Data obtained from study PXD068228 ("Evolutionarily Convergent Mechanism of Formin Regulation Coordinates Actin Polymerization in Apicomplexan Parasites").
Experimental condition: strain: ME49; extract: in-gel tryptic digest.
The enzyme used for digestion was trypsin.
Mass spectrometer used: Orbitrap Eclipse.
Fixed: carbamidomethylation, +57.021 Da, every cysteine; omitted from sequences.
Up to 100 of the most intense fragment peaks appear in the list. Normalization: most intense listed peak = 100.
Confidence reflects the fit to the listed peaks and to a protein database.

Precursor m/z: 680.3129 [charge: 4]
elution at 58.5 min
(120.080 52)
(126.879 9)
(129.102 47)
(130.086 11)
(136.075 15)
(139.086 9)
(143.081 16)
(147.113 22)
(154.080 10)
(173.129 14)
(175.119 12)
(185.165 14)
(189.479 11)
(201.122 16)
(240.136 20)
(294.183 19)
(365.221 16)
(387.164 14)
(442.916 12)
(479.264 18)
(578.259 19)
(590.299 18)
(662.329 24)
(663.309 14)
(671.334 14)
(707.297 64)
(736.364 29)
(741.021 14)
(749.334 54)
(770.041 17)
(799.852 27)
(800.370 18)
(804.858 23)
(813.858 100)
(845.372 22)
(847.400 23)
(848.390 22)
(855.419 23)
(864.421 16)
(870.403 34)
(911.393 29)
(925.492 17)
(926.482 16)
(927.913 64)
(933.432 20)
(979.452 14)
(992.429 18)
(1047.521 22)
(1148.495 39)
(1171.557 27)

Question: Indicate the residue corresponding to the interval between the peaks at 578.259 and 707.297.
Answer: Subtraction gives 129.038, which matches the residue mass of glutamate (E) (129.043).

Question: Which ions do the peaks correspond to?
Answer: 147.11 y1 +K | 365.22 y3 +FA | 479.26 y4 +N | 240.14 y4++ | 736.36 y6 +EQ | 864.42 y7 +Q | 979.45 y8 +D | 800.37 y20+++ | 578.26 b4 | 707.30 b5 +E | 911.39 b7 +FG | 749.33 b12++ | 813.86 b13++ +E | 870.40 b14++ +L | 927.91 b15++ +D | 129.10 y1-H2O | 130.09 y1-NH3 | 201.12 y2-NH3 | 590.30 y5-NH3 | 847.40 y7-NH3 | 804.86 b13-H2O++ | 120.08 F immonium | 136.08 Y immonium

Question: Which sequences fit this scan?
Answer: RYEEEFGVSREDELDQEQNFAK
Assignment confidence: very strong, 99%
Other candidates: nothing close

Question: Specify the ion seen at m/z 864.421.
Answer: The ion at m/z 864.421 is y7, corresponding to the last 7 residues (QEQNFAK), charge 1+.

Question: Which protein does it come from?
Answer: Digestive organ expansion factor-like protein (TGME49_270960, S8EYG2), residues 766 to 787.

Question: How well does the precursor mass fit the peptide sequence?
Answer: m/z calculated: 680.3124. Resulting error: +0.7 ppm.

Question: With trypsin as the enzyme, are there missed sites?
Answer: Cleavage did not occur after R1 and R10; the total is 2.